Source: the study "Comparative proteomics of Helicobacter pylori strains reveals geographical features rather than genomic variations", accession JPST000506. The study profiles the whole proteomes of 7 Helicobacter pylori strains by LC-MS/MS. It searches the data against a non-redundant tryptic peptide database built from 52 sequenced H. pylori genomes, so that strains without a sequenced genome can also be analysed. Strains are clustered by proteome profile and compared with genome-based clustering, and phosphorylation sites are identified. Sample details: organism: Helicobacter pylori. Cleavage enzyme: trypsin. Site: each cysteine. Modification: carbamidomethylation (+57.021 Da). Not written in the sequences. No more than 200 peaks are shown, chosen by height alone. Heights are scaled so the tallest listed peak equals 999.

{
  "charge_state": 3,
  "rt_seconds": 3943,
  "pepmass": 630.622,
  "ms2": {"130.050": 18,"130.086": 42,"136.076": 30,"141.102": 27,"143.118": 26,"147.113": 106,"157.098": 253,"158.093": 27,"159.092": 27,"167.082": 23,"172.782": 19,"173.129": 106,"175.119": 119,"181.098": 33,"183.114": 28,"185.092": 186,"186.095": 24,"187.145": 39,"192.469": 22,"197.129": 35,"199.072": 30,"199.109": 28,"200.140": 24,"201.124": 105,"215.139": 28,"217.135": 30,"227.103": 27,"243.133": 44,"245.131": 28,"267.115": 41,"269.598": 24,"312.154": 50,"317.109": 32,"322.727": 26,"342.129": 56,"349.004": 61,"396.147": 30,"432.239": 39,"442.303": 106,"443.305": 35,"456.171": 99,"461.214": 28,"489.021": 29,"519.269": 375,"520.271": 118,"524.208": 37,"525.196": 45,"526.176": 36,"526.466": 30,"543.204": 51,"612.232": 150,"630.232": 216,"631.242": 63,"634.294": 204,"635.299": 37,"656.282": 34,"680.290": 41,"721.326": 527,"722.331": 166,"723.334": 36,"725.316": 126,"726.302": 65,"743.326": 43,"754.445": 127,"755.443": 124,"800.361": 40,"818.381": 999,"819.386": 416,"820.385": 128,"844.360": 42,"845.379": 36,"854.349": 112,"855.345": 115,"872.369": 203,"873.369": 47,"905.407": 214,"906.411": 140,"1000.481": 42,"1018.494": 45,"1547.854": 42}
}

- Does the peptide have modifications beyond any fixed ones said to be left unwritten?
  No, none.

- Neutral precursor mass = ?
  With 1.00728 as the proton mass, (m/z − 1.00728) × 3 = 1888.844 Da.

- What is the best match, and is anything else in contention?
  1) SPEDNSIELSPSDSAWR (confidence 99%)

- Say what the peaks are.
  157.098 -> a2, 158.093 -> y1-NH3, 159.092 -> imm W, 167.082 -> b2-H2O, 173.129 -> SI-CO internal, 175.119 -> y1, 183.114 -> SI-H2O internal, 185.092 -> b2, 186.095 -> b2 isotope, 199.109 -> PE-CO internal, 201.124 -> SI internal, 215.139 -> IE-CO internal, 227.103 -> PE internal, 243.133 -> IE internal, 317.109 -> DNS internal, 342.129 -> PED internal, 432.239 -> y3, 456.171 -> PEDN internal, 519.269 -> y4, 520.271 -> y4 isotope, 525.196 -> b5-H2O, 526.176 -> b5-NH3, 543.204 -> b5, 612.232 -> b6-H2O, 634.294 -> y5, 635.299 -> y5 isotope, 721.326 -> y6, 722.331 -> y6 isotope, 723.334 -> y6 2nd isotope, 725.316 -> b7-H2O, 726.302 -> b7-NH3, 743.326 -> b7, 800.361 -> y7-H2O, 818.381 -> y7, 819.386 -> y7 isotope, 820.385 -> y7 2nd isotope, 854.349 -> b8-H2O, 855.345 -> b8-NH3, 872.369 -> b8, 873.369 -> b8 isotope, 905.407 -> y8, 906.411 -> y8 isotope, 1000.481 -> y9-H2O, 1018.494 -> y9

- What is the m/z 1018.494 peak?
  Peak m/z 1018.494 -> y9: the last 9 residues (LSPSDSAWR), charge 1+.

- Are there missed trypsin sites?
  None present.

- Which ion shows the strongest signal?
  The ion observed at m/z 818.381 is y7. It represents the last 7 residues (PSDSAWR), charge 1+.

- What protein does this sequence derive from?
  Sodium:calcium antiporter (BB468_04475, A0AB36S3F7, Helicobacter pylori), residues 262 to 278 (other genes whose proteins hold it: 20).